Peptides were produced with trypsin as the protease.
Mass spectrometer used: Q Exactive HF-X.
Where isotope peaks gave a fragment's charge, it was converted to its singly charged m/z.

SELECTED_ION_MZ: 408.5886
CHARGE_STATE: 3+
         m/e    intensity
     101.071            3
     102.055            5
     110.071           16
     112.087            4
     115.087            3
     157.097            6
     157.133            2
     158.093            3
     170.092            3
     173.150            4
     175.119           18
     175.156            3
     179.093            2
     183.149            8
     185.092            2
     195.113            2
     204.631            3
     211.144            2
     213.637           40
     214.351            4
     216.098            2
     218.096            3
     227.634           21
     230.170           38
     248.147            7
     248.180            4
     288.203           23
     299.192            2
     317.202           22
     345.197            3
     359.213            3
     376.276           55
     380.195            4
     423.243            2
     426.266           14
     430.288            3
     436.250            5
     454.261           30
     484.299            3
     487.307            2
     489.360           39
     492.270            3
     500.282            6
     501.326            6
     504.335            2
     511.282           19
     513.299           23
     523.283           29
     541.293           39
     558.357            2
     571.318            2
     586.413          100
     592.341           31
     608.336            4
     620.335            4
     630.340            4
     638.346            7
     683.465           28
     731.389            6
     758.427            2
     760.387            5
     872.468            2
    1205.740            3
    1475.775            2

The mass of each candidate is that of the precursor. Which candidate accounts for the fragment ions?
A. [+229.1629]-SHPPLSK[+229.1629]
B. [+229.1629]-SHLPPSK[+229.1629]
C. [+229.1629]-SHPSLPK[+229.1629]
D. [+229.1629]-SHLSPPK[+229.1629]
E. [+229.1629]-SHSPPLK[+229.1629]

E, sequence [+229.1629]-SHSPPLK[+229.1629]. Matching b and y ions: 4 for A, 4 for B, 6 for C, 4 for D and 9 for E.

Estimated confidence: 0.99
Annotated peaks:
mz,ion
586.413,y3
376.276,y1
489.360,y2
541.293,b3
230.170,tag ion
454.261,b2
523.283,b3-H2O
683.465,y4
513.299,a3
317.202,b1
227.634,b2++
110.071,Imm-H
426.266,a2
183.149,int(PL-CO)
638.346,b4
157.097,int(SP-CO)
436.250,b2-H2O
620.335,b4-H2O
211.144,int(PL)
185.092,int(SP)
195.113,int(PP)